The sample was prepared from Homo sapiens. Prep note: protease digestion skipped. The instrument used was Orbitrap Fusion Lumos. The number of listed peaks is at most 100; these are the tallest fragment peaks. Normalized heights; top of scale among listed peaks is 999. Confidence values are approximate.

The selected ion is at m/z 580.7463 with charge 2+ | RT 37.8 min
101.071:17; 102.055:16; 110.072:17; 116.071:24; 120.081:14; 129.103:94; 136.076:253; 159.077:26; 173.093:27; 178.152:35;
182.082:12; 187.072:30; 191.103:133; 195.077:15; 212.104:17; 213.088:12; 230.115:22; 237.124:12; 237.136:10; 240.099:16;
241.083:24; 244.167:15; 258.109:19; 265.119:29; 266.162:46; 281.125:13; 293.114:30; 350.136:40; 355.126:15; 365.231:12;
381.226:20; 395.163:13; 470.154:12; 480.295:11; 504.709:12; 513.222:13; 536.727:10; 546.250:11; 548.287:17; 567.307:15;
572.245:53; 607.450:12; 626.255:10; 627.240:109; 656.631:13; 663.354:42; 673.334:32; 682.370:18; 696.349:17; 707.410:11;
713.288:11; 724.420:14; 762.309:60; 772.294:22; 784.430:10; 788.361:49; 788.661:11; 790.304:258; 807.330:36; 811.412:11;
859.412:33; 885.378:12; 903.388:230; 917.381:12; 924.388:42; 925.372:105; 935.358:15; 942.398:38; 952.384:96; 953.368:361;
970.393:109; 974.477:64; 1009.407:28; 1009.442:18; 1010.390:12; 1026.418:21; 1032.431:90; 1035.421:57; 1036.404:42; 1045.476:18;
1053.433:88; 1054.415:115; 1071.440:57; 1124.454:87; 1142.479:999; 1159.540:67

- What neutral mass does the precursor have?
  Evaluating 2 × (m/z − 1.00728) gives 1159.478 Da.

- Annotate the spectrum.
  191.103	y2
673.334	y5
788.361	y6
903.388	y7
1032.431	y8
258.109	b2
807.330	b6
970.393	b7
1071.440	b8
173.093	y2-18
885.378	y7-18
240.099	b2-18
241.083	b2-17
355.126	b3-18
470.154	b4-18
626.255	b5-18
627.240	b5-17
790.304	b6-17
395.163	b6-18^2+
952.384	b7-18
953.368	b7-17
1053.433	b8-18
1054.415	b8-17
101.071	a1
230.115	a2
942.398	a7
237.124	internal YT-28
265.119	internal YT
102.055	E immonium
136.076	Y immonium

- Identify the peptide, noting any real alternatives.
  QEDDRYYTA
Estimated probability: 0.99

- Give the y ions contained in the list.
  y2, y5, y6, y7 and y8.

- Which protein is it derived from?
  Attractin (ATRN, O75882), residues 1171 to 1179.

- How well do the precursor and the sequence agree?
  Compared with the calculated m/z (580.7464), the error amounts to -0.1 ppm.